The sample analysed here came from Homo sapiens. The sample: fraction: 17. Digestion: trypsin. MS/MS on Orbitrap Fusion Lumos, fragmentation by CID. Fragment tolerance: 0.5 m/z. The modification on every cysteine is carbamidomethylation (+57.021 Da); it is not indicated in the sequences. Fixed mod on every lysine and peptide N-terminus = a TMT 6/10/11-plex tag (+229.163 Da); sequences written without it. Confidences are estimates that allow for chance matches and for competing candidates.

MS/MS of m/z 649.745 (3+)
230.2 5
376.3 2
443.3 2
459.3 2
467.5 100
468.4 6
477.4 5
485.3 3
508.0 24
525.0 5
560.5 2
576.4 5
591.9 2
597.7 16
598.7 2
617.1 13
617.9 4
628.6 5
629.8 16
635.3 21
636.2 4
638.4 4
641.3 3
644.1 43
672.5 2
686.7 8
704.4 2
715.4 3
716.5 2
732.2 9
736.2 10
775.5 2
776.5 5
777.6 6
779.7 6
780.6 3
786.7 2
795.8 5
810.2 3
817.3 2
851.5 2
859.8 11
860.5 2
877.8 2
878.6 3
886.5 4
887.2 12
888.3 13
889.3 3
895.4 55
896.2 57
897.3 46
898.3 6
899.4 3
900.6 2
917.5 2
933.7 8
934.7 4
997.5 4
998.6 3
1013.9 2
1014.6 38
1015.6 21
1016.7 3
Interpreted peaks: {"y1 +K": 376.3, "y2 +T": 477.4, "y3 +V": 576.4, "y4 +K": 933.7, "y6++ +AD": 560.5, "y7++ +L": 617.1, "y9++ +TE": 732.2, "y10++ +R": 810.2, "b2 +VR": 485.3, "b4 +TE": 715.4, "b7 +LAD": 1014.6, "b7++": 508.0, "b8++ +K": 686.7, "b9++ +V": 736.2, "y2-H2O": 459.3, "y4++ or b2-H2O": 467.5, "prec-H2O+++": 644.1, "y4 M+1": 934.7, "b7 M+1": 1015.6}
Suggested sequence: VRTELADKVTK
Probability: 99%
Next best: none found
Chemical formula: C78[13C]12H158N19[15N]3O24
Calculated monoisotopic mass: 1946.2133 Da
Explained intensity: 45%
Bonds covered: 8 of 10
Source protein: Myosin-9 (MYH9, P35579)
Location: 1267-1277
Taxon: Homo sapiens
Observed mass: 1946.213 Da